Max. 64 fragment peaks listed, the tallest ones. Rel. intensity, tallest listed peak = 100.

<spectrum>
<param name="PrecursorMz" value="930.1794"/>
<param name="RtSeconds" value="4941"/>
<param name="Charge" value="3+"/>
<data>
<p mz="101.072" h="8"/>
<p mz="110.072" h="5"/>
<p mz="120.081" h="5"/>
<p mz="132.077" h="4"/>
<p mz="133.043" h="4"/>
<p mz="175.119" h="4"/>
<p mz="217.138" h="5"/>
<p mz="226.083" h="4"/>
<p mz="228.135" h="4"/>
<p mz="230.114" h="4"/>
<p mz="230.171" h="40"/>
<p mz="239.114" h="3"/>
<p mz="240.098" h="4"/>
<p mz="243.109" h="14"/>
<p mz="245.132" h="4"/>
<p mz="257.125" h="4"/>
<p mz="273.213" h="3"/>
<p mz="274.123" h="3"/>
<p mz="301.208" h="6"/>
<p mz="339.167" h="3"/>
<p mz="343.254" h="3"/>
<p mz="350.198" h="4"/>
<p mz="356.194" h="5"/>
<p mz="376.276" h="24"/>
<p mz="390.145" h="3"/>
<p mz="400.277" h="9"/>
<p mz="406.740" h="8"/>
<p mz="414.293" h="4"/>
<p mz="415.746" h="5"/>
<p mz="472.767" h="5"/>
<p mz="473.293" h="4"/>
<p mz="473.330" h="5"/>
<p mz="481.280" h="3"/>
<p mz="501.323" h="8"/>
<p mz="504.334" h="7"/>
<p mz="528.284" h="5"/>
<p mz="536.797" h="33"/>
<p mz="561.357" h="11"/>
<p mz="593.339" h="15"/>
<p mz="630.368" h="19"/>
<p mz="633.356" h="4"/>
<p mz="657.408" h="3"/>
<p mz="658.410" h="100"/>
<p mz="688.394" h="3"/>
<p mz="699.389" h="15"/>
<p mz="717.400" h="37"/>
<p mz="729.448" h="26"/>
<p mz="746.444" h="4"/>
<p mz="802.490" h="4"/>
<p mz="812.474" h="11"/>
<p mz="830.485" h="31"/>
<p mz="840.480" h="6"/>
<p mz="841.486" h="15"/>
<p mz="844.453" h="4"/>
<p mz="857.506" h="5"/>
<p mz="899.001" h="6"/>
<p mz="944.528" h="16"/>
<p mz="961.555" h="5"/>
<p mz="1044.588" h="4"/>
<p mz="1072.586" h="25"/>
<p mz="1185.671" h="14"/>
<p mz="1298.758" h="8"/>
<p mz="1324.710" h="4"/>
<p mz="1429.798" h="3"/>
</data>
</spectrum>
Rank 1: [TMT6plex]-AVTESINQLIMLC[Carbamidomethyl]TQQAPGQK[TMT6plex]
Match probability: 99%
Elemental formula: C114[13C]8H208N30[15N]2O37S2; Calculated monoisotopic mass: 2787.5029 Da; Matched intensity: 74%; Source protein: Talin-2 (Tln2, Q71LX4); Residues: 1344-1364; Protein's organism: Mus musculus; Precursor neutral mass: 2787.516 Da
Peak annotations: 101.07 -> imm. Q, 133.04 -> imm. C(cam), 217.14 -> internal-IM-CO, 228.14 -> internal-IN, 230.11 -> internal-TQ, 230.17 -> cleaved tag, 243.11 -> internal-NQ, 245.13 -> internal-IM, 257.13 -> internal-QQ, 273.21 -> a1, 274.12 -> internal-LC[Carbamidomethyl], 301.21 -> b1, 356.19 -> internal-INQ, 376.28 -> y1, 390.15 -> internal-C[Carbamidomethyl]TQ, 400.28 -> b2, 473.33 -> a3, 501.32 -> b3, 504.33 -> y2, 561.36 -> y3, 630.37 -> b4, 658.41 -> y4, 699.39 -> b5-H2O, 717.40 -> b5, 729.45 -> y5, 802.49 -> a6, 812.47 -> b6-H2O, 830.49 -> b6, 840.48 -> y6-NH3, 857.51 -> y6, 944.53 -> b7, 1044.59 -> a8, 1072.59 -> b8, 1185.67 -> b9, 1298.76 -> b10, 1429.80 -> b11

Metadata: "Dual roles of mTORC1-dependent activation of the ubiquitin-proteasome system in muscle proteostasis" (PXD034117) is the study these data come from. Source species: Mus musculus. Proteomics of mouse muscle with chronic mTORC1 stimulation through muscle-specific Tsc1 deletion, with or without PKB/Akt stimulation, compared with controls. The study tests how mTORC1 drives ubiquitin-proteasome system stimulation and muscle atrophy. Sample details: material: skeletal muscle. The enzyme used for digestion was trypsin. Note that the instrument was Q Exactive HF.